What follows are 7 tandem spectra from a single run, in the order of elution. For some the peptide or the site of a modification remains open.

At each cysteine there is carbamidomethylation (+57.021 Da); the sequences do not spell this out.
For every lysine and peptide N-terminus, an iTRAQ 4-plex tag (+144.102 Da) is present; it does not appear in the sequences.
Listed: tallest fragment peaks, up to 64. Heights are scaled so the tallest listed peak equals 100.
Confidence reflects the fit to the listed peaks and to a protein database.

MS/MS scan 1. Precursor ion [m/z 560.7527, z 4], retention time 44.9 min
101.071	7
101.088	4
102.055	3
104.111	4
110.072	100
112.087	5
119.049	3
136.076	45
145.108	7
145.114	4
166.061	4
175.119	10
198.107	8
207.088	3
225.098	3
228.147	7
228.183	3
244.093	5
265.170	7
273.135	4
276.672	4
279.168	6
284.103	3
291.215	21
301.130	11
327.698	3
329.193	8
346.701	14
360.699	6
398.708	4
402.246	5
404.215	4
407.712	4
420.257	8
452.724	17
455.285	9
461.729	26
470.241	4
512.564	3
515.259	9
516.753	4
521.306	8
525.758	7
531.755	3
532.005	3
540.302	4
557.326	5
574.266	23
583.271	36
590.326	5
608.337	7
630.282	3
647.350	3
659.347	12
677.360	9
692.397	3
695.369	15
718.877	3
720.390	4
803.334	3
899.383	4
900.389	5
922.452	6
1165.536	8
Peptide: RQQYSDQDY(+79.97)HSSTEK
Estimated confidence: 0.55
Not ruled out: RQQYSDQDYHS(+79.97)STEK 0.40
The site of the modification is ambiguous.
Annotated peaks under the best match:
101.071	7	Q immonium
101.088	4	?
102.055	3	E immonium
104.111	4	?
110.072	100	H immonium
112.087	5	R-NH3 immonium
119.049	3	?
136.076	45	Y immonium
145.108	7	whole tag
145.114	4	?
166.061	4	?
175.119	10	?
198.107	8	?
207.088	3	internal-HS-H2O
225.098	3	internal-HS
228.147	7	?
228.183	3	?
244.093	5	internal-DQ
265.170	7	?
273.135	4	?
276.672	4	?
279.168	6	b(3)^2+
284.103	3	?
291.215	21	y(1)
301.130	11	?
327.698	3	?
329.193	8	?
346.701	14	?
360.699	6	b(4)^2+
398.708	4	?
402.246	5	y(2)-H2O
404.215	4	b(5)^2+
407.712	4	y(6)-H2O^2+
420.257	8	y(2)
452.724	17	b(6)-H2O^2+
455.285	9	?
461.729	26	b(6)^2+
470.241	4	?
512.564	3	?
515.259	9	?
516.753	4	b(7)-H2O^2+
521.306	8	y(3)
525.758	7	b(7)^2+
531.755	3	?
532.005	3	?
540.302	4	b(3)-NH3
557.326	5	b(3)
574.266	23	b(8)-H2O^2+
583.271	36	b(8)^2+
590.326	5	y(4)-H2O
608.337	7	y(4)
630.282	3	?
647.350	3	?
659.347	12	?
677.360	9	y(5)-H2O
692.397	3	a(4)
695.369	15	y(5)
718.877	3	?
720.390	4	b(4)
803.334	3	?
899.383	4	?
900.389	5	?
922.452	6	b(6)
1165.536	8	b(8)

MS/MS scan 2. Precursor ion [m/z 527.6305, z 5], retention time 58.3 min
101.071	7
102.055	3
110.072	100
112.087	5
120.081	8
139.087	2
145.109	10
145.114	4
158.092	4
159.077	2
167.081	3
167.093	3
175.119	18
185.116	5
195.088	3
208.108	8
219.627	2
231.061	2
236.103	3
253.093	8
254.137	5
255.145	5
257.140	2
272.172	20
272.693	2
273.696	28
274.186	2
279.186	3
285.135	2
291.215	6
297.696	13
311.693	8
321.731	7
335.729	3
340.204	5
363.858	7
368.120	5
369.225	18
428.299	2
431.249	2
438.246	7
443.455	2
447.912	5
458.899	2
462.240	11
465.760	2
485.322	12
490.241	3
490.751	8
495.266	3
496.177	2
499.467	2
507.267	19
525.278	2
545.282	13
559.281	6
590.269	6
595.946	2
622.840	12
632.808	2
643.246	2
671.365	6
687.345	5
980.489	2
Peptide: LLGGHGEDGHFHHDDQDSS(+79.97)PPR
Estimated confidence: 0.95
Annotated peaks:
101.071	7	Q immonium
102.055	3	E immonium
110.072	100	H immonium
112.087	5	R-NH3 immonium
120.081	8	F immonium
139.087	2	?
145.109	10	whole tag
145.114	4	?
158.092	4	y(1)-NH3
159.077	2	?
167.081	3	?
167.093	3	internal-GH-CO
175.119	18	y(1)
185.116	5	y(3)^2+
195.088	3	internal-GH
208.108	8	?
219.627	2	y(4)-H3PO4^2+
231.061	2	internal-DD
236.103	3	?
253.093	8	internal-HD
254.137	5	?
255.145	5	y(2)-NH3
257.140	2	internal-HF-CO
272.172	20	y(2)
272.693	2	?
273.696	28	?
274.186	2	?
279.186	3	?
285.135	2	internal-HF
291.215	6	?
297.696	13	?
311.693	8	b(5)^2+
321.731	7	?
335.729	3	?
340.204	5	b(6)^2+
363.858	7	?
368.120	5	internal-HDD
369.225	18	y(3)
428.299	2	b(3)
431.249	2	?
438.246	7	y(4)-H3PO4
443.455	2	?
447.912	5	?
458.899	2	?
462.240	11	b(8)^2+
465.760	2	?
485.322	12	b(4)
490.241	3	?
490.751	8	b(9)^2+
495.266	3	?
496.177	2	internal-HDDQ
499.467	2	?
507.267	19	?
525.278	2	y(5)-H3PO4
545.282	13	?
559.281	6	b(10)^2+
590.269	6	b(15)^3+
595.946	2	?
622.840	12	?
632.808	2	b(11)^2+
643.246	2	?
671.365	6	?
687.345	5	?
980.489	2	b(9)

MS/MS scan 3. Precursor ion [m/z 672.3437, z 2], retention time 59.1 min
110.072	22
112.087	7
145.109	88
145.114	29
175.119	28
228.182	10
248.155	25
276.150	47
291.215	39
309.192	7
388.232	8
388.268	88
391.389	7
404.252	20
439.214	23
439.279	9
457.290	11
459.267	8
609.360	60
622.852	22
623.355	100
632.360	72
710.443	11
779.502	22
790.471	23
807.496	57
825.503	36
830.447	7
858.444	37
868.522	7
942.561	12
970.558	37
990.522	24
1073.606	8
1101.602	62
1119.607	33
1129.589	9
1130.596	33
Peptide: MYPPRS(+79.97)PK
Estimated confidence: 0.99
Annotated peaks:
110.072	22	?
112.087	7	R-NH3 immonium
145.109	88	whole tag
145.114	29	?
175.119	28	?
228.182	10	?
248.155	25	a(1)
276.150	47	b(1)
291.215	39	y(1)
309.192	7	?
388.232	8	?
388.268	88	y(2)
391.389	7	?
404.252	20	y(6)-H3PO4^2+
439.214	23	b(2)
439.279	9	?
457.290	11	y(3)-H3PO4
459.267	8	?
609.360	60	?
622.852	22	?
623.355	100	prec-H3PO4^2+
632.360	72	?
710.443	11	y(5)-H3PO4
779.502	22	?
790.471	23	?
807.496	57	y(6)-H3PO4
825.503	36	?
830.447	7	?
858.444	37	b(6)-H3PO4
868.522	7	?
942.561	12	?
970.558	37	y(7)-H3PO4
990.522	24	?
1073.606	8	?
1101.602	62	?
1119.607	33	?
1129.589	9	?
1130.596	33	?

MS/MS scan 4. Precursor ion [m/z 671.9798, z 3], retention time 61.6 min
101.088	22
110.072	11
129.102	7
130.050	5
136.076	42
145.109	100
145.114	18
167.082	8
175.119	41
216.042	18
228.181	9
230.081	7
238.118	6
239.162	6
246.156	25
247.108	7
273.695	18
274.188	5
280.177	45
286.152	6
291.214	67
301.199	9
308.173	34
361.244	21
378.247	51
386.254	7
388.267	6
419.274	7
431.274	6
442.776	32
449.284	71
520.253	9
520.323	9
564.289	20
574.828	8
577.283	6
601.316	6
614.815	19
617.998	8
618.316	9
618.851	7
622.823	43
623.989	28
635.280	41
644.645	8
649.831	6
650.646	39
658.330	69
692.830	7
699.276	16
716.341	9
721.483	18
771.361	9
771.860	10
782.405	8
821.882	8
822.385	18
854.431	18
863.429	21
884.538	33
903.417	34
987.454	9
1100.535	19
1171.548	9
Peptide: YM(+15.99)EDSTY(+79.97)YKASK
Estimated confidence: 0.75
Not ruled out: YM(+15.99)EDST(+79.97)YYKASK 0.10; YM(+15.99)EDS(+79.97)TYYKASK 0.10
The site of the modification is ambiguous.
Annotated peaks under the best match:
101.088	22	?
110.072	11	?
129.102	7	?
130.050	5	?
136.076	42	Y immonium
145.109	100	whole tag
145.114	18	?
167.082	8	?
175.119	41	?
216.042	18	Y(ph) immonium
228.181	9	?
230.081	7	?
238.118	6	?
239.162	6	?
246.156	25	?
247.108	7	?
273.695	18	?
274.188	5	y(1)-NH3
280.177	45	a(1)
286.152	6	?
291.214	67	y(1)
301.199	9	?
308.173	34	b(1)
361.244	21	y(4)^2+
378.247	51	y(2)
386.254	7	?
388.267	6	?
419.274	7	?
431.274	6	y(3)-H2O
442.776	32	y(5)^2+
449.284	71	y(3)
520.253	9	b(3)-CH4SO
520.323	9	?
564.289	20	y(6)^2+
574.828	8	?
577.283	6	?
601.316	6	?
614.815	19	y(7)^2+
617.998	8	?
618.316	9	?
618.851	7	?
622.823	43	?
623.989	28	?
635.280	41	b(4)-CH4SO
644.645	8	?
649.831	6	?
650.646	39	prec-CH4SO^3+
658.330	69	y(8)^2+
692.830	7	?
699.276	16	b(4)
716.341	9	?
721.483	18	y(4)
771.361	9	y(10)-H2O^2+
771.860	10	y(10)-H2O^2+ M+1
782.405	8	?
821.882	8	?
822.385	18	?
854.431	18	?
863.429	21	?
884.538	33	y(5)
903.417	34	?
987.454	9	?
1100.535	19	?
1171.548	9	?

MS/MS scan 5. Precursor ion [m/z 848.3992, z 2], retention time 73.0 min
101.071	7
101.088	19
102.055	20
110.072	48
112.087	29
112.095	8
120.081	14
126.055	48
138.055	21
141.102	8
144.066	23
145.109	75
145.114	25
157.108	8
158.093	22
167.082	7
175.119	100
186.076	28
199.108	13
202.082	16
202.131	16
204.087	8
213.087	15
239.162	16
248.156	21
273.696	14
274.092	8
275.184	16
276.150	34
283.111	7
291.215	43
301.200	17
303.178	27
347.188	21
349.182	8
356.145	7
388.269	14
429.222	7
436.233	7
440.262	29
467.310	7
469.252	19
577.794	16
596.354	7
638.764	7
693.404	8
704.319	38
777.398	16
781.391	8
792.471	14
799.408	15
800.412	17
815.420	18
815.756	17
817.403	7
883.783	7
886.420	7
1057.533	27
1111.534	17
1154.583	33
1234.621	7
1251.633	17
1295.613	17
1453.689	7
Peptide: GTPSPQS(+79.97)IPEESSR
Estimated confidence: 0.70
Not ruled out: GTPS(+79.97)PQSIPEESSR 0.20
The site of the modification is ambiguous.
Annotated peaks under the best match:
101.071	7	Q immonium
101.088	19	?
102.055	20	E immonium
110.072	48	?
112.087	29	R-NH3 immonium
112.095	8	?
120.081	14	?
126.055	48	?
138.055	21	?
141.102	8	?
144.066	23	?
145.109	75	whole tag
145.114	25	?
157.108	8	y(1)-H2O
158.093	22	y(1)-NH3
167.082	7	?
175.119	100	y(1)
186.076	28	?
199.108	13	?
202.082	16	?
202.131	16	b(1)
204.087	8	?
213.087	15	?
239.162	16	?
248.156	21	?
273.696	14	?
274.092	8	?
275.184	16	a(2)
276.150	34	?
283.111	7	?
291.215	43	?
301.200	17	?
303.178	27	b(2)
347.188	21	?
349.182	8	y(3)
356.145	7	internal-PEE
388.269	14	?
429.222	7	?
436.233	7	?
440.262	29	?
467.310	7	?
469.252	19	b(4)-H2O
577.794	16	?
596.354	7	?
638.764	7	?
693.404	8	?
704.319	38	y(6)
777.398	16	?
781.391	8	b(7)-H3PO4
792.471	14	?
799.408	15	?
800.412	17	?
815.420	18	?
815.756	17	?
817.403	7	y(7)
883.783	7	?
886.420	7	y(8)-H3PO4
1057.533	27	?
1111.534	17	y(10)-H3PO4
1154.583	33	?
1234.621	7	?
1251.633	17	?
1295.613	17	y(12)-H3PO4
1453.689	7	?

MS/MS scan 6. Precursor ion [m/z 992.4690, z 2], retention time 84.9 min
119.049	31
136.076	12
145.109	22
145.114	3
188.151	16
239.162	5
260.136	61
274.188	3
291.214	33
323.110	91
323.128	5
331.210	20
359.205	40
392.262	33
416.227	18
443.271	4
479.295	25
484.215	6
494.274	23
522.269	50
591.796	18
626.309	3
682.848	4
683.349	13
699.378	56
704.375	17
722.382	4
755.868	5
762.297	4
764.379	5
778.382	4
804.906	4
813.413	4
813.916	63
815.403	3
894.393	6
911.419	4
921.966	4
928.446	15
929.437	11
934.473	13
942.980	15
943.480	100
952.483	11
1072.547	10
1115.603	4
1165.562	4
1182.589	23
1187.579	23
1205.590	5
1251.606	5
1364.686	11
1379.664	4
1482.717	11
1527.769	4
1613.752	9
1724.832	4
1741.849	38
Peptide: DVYLS(+79.97)PRDDGYSTK
Estimated confidence: 0.99
Annotated peaks:
119.049	31	?
136.076	12	Y immonium
145.109	22	whole tag
145.114	3	?
188.151	16	?
239.162	5	?
260.136	61	b(1)
274.188	3	y(1)-NH3
291.214	33	y(1)
323.110	91	?
323.128	5	?
331.210	20	a(2)
359.205	40	b(2)
392.262	33	y(2)
416.227	18	?
443.271	4	?
479.295	25	y(3)
484.215	6	internal-PRDD
494.274	23	a(3)
522.269	50	b(3)
591.796	18	y(9)^2+
626.309	3	y(10)-H3PO4^2+
682.848	4	y(11)-H3PO4^2+
683.349	13	?
699.378	56	y(5)
704.375	17	b(5)-H3PO4
722.382	4	?
755.868	5	?
762.297	4	?
764.379	5	y(12)-H3PO4^2+
778.382	4	?
804.906	4	?
813.413	4	?
813.916	63	y(13)-H3PO4^2+
815.403	3	?
894.393	6	?
911.419	4	y(7)-H2O
921.966	4	?
928.446	15	?
929.437	11	y(7)
934.473	13	?
942.980	15	?
943.480	100	prec-H3PO4^2+
952.483	11	?
1072.547	10	b(8)-H3PO4
1115.603	4	?
1165.562	4	y(9)-NH3
1182.589	23	y(9)
1187.579	23	b(9)-H3PO4
1205.590	5	?
1251.606	5	y(10)-H3PO4
1364.686	11	y(11)-H3PO4
1379.664	4	?
1482.717	11	?
1527.769	4	y(12)-H3PO4
1613.752	9	?
1724.832	4	?
1741.849	38	?

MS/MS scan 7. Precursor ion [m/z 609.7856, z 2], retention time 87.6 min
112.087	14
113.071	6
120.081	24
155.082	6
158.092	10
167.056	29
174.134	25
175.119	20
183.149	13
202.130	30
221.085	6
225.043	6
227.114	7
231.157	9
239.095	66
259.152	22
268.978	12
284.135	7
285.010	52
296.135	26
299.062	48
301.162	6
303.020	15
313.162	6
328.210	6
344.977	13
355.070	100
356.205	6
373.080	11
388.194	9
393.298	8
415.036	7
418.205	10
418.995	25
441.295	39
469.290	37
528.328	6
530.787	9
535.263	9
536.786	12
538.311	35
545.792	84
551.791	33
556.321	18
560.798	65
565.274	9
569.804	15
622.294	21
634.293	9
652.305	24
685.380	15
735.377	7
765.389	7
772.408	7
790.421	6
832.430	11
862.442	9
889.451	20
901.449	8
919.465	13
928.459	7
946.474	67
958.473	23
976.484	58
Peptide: GGPISFSSS(+79.97)R
Estimated confidence: 0.75
Not ruled out: GGPISFSS(+79.97)SR 0.15
The site of the modification is ambiguous.
Annotated peaks under the best match:
112.087	14	R-NH3 immonium
113.071	6	?
120.081	24	F immonium
155.082	6	?
158.092	10	y(1)-NH3
167.056	29	?
174.134	25	a(1)
175.119	20	y(1)
183.149	13	?
202.130	30	b(1)
221.085	6	?
225.043	6	?
227.114	7	?
231.157	9	a(2)
239.095	66	?
259.152	22	b(2)
268.978	12	?
284.135	7	?
285.010	52	?
296.135	26	?
299.062	48	?
301.162	6	?
303.020	15	?
313.162	6	?
328.210	6	a(3)
344.977	13	?
355.070	100	?
356.205	6	b(3)
373.080	11	?
388.194	9	?
393.298	8	?
415.036	7	?
418.205	10	y(4)-H3PO4
418.995	25	?
441.295	39	a(4)
469.290	37	b(4)
528.328	6	a(5)
530.787	9	?
535.263	9	?
536.786	12	?
538.311	35	b(5)-H2O
545.792	84	?
551.791	33	?
556.321	18	b(5)
560.798	65	prec-H3PO4^2+
565.274	9	y(5)-H3PO4
569.804	15	?
622.294	21	?
634.293	9	?
652.305	24	y(6)-H3PO4
685.380	15	b(6)-H2O
735.377	7	?
765.389	7	y(7)-H3PO4
772.408	7	b(7)-H2O
790.421	6	b(7)
832.430	11	?
862.442	9	y(8)-H3PO4
889.451	20	?
901.449	8	?
919.465	13	y(9)-H3PO4
928.459	7	?
946.474	67	b(9)-H3PO4
958.473	23	?
976.484	58	?

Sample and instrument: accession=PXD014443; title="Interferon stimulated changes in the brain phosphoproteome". Organism(s): Mus musculus. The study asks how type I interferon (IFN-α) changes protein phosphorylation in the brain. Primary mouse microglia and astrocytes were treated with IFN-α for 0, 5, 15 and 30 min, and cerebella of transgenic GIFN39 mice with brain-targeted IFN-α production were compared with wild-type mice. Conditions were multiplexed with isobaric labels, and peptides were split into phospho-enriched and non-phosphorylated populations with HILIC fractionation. Sample conditions: material: primary astrocytes; extract: singly phosphorylated peptides; fraction: 2. The digestion used trypsin. Tandem mass spectra were obtained on Q Exactive.